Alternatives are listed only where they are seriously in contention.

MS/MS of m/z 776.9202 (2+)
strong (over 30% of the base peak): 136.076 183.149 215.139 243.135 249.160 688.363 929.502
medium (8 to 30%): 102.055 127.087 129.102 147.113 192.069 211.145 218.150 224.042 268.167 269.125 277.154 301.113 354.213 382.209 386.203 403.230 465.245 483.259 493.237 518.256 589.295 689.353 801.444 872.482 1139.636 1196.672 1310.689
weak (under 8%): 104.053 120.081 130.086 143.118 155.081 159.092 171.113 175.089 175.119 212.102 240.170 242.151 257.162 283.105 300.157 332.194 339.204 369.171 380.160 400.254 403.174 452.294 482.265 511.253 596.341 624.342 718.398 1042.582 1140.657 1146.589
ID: IEGGGPIGAIVADANAK
Estimated probability: 0.99
Modifications: none | Elemental formula: C67H113N19O23 | Theoretical neutral mass: 1551.8257 Da | Intensity explained: 71% | Cleavages seen: 15 of 16 | Protein: 33 kDa chaperonin (hslO, P37565) | Residues: 66-82 | Species: Bacillus subtilis | Observed mass: 1551.826 Da
Marked peaks:
y1 +K 147.113
y2 +A 218.150
y3 +N 332.194
y4 +A 403.230
y5 +D 518.256
y6 +A 589.295
y7 +V 688.363
y8 +I 801.444
y9 +A 872.482
y10 +G 929.502
y11 +I 1042.582
y12 +P 1139.636
y13 +G 1196.672
y15 +GG 1310.689
b2 +IE 243.135
b3 +G 300.157
b6 +GGP 511.253
b7 +I 624.342
y1-H2O 129.102
y1-NH3 130.086
y4-NH3 386.203
b6-H2O 493.237
a2 215.139
a6 483.259
a7 596.341
int GP-CO 127.087
int IG-CO 143.118
int GP 155.081
int IG 171.113
int PI-CO 183.149
int PI 211.145
int GGP 212.102
int IGA 242.151
int GPI 268.167
int GGGP 269.125
int DAN 301.113
int PIGA 339.204
imm. E 102.055

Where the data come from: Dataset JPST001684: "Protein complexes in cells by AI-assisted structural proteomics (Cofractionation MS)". Sample from Bacillus subtilis subsp. subtilis str. 168. Experimental condition: strain: 168. The peptides result from digestion with trypsin. Instrument of acquisition: Q Exactive.